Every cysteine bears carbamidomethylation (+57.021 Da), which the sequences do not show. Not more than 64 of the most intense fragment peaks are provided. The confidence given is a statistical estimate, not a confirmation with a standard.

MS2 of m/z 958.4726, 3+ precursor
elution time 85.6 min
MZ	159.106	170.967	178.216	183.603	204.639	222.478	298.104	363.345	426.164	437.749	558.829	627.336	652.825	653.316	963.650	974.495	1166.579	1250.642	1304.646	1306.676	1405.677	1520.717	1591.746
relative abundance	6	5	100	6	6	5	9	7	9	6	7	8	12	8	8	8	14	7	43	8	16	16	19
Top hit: EDAQVAAEILEIADTPSGDK[+114.0429]TSLETR
Probability: 60%
Measured neutral mass: 2872.396 Da
Assignments: 298.104 is b3-H2O | 426.164 is b4-H2O | 652.825 is y11^2+ | 1304.646 is y11 | 1306.676 is y24-NH3^2+ | 1405.677 is y12 | 1520.717 is y13 | 1591.746 is y14

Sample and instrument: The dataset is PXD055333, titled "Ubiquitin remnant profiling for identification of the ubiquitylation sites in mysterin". The sample was obtained from Homo sapiens. Recorded for this sample: strain: HEK293T; material: cells; genotype: mysterin wild type overexpression; extract: K-ε-GG ubiquitin remnant peptide enrichment. The protein sample was treated with trypsin for digestion. Note that the data were acquired on Orbitrap Fusion Lumos with HCD fragmentation.